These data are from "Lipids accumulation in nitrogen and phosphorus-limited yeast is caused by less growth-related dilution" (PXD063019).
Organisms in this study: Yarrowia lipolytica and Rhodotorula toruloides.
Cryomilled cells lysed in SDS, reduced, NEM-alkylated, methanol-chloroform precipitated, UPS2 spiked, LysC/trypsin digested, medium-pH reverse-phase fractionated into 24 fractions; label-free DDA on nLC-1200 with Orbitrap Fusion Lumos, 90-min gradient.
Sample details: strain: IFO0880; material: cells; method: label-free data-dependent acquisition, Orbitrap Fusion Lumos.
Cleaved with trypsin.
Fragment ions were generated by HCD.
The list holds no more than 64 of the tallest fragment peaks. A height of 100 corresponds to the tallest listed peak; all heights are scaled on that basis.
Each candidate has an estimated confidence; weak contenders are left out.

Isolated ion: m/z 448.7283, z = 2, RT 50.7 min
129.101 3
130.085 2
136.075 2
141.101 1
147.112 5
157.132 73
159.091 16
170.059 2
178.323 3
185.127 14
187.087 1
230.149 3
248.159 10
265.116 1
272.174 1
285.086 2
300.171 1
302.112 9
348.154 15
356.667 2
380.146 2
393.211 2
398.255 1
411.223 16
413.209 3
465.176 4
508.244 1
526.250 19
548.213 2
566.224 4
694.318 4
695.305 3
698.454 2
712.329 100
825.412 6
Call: ALWDYTK (99%)
Theoretical neutral mass: 895.4440 Da | Error: -2.1 ppm | Matched intensity: 95% | Bond coverage: 6 of 6 | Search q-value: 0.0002 | Precursor neutral mass: 895.442 Da
Assignments:
m/z 147.112: y1 +K
m/z 248.159: y2 +T
m/z 411.223: y3 +Y
m/z 526.250: y4 +D
m/z 712.329: y5 +W
m/z 356.667: y5(2+)
m/z 825.412: y6 +L
m/z 413.209: y6(2+)
m/z 185.127: b2 +AL
m/z 129.101: y1-18
m/z 130.085: y1-17
m/z 230.149: y2-18
m/z 393.211: y3-18
m/z 694.318: y5-18
m/z 695.305: y5-17
m/z 348.154: y5-17(2+)
m/z 157.132: a2
m/z 265.116: int(YT)
m/z 272.174: int(LW-28)
m/z 300.171: int(LW)
m/z 302.112: int(WD)
m/z 380.146: int(DYT)
m/z 465.176: int(WDY)
m/z 566.224: int(WDYT)
m/z 136.075: immonium Y
m/z 159.091: immonium W